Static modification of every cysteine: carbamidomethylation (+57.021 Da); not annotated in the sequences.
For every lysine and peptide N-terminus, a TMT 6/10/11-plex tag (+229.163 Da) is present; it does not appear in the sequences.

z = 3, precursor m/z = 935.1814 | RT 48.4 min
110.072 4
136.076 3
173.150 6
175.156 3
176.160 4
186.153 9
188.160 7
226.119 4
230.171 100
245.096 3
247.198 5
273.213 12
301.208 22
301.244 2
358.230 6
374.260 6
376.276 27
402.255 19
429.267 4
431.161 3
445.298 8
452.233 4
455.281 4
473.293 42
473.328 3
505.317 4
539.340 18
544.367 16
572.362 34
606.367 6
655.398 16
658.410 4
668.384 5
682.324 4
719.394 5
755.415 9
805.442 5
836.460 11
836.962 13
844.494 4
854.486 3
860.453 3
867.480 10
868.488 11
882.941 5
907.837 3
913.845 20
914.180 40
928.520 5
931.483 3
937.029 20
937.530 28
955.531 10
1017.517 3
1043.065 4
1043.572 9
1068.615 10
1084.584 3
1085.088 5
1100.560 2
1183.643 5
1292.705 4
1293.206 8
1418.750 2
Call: ATAVM[Oxidation]PDGQFKDISLSEYK
Confidence in the match: very high, 99%
Alternative assignments: none
Molecular formula: C117[13C]12H206N25[15N]3O38S; Calculated monoisotopic mass: 2802.5082 Da; Share of listed intensity explained: 78%; Bonds covered: 14 of 18; From protein: Peroxiredoxin-1 (Prdx1, P35700); Position in protein: 17-35; Precursor neutral mass: 2802.522 Da; Residues whose order the peaks leave open: P6-D7, G8-Q9, F10-K11, S14-L15
Fragment assignments:
110.072 4 unknown
136.076 3 immonium Y
173.150 6 unknown
175.156 3 unknown
176.160 4 unknown
186.153 9 unknown
188.160 7 unknown
226.119 4 unknown
230.171 100 tag ion
245.096 3 internal M[Oxidation]P
247.198 5 unknown
273.213 12 a1
301.208 22 b1
301.244 2 unknown
358.230 6 unknown
374.260 6 a2
376.276 27 y1
402.255 19 b2
429.267 4 unknown
431.161 3 unknown
445.298 8 a3
452.233 4 unknown
455.281 4 b3-H2O
473.293 42 b3
473.328 3 unknown
505.317 4 unknown
539.340 18 y2
544.367 16 a4
572.362 34 b4
606.367 6 unknown
655.398 16 b5-CH4SO
658.410 4 unknown
668.384 5 y3
682.324 4 unknown
719.394 5 b5
755.415 9 y4
805.442 5 unknown
836.460 11 unknown
836.962 13 unknown
844.494 4 y10(2+)
854.486 3 unknown
860.453 3 unknown
867.480 10 b7-CH4SO
868.488 11 b7-CH4SO M+1
882.941 5 unknown
907.837 3 unknown
913.845 20 precursor-CH4SO(3+)
914.180 40 precursor-CH4SO(3+) M+1
928.520 5 y12-NH3(2+)
931.483 3 b7
937.029 20 y12(2+)
937.530 28 y6-H2O
955.531 10 y6
1017.517 3 unknown
1043.065 4 y14(2+)
1043.572 9 y14(2+) M+1
1068.615 10 y7
1084.584 3 unknown
1085.088 5 unknown
1100.560 2 unknown
1183.643 5 y8
1292.705 4 unknown
1293.206 8 unknown
1418.750 2 unknown

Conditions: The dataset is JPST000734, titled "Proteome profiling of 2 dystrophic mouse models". Sample from Mus musculus. Sample details: strain: C57BL/6 background; material: tibialis anterior muscle; health: mixed: healthy and Duchenne muscular dystrophy models; time: 16 weeks of age; multiplexed genotypes: wild type, mdx, mdx52 (3 mice each); fraction: IEF fraction 53. The digesting enzyme was trypsin. Spectra from Q Exactive, fragmentation method HCD.